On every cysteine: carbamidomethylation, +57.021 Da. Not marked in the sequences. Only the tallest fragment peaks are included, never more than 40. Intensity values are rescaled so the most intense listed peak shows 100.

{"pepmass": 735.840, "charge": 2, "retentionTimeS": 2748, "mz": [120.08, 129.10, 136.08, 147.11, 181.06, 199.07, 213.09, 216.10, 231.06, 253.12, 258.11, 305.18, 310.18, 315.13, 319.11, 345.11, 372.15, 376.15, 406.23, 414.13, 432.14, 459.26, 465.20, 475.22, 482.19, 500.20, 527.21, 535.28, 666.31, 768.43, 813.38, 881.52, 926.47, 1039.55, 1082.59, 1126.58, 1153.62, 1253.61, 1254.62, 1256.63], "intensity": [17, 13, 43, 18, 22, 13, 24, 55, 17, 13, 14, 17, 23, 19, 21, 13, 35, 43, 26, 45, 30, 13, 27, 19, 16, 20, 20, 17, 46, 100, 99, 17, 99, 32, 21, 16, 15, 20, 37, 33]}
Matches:
  DDNSLLFMETSAK | high, 90%
Modified residues: none | Calculated monoisotopic mass: 1469.6708 Da | Measured neutral mass: 1469.665 Da | Residues whose order the peaks leave open: S11-A12
Interpreted peaks: 926.47 y8, 813.38 y7, 666.31 y6, 414.13 b4-H2O, 1039.55 y9, 432.14 b4, 406.23 y4, 527.21 b5-H2O, 147.11 y1, 120.08 immonium F, 231.06 b2, 535.28 y5, 305.18 y3, 1126.58 y10, 345.11 b3, 129.10 y1-H2O

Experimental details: This one is from Homo sapiens. How were the ions fragmented? By HCD.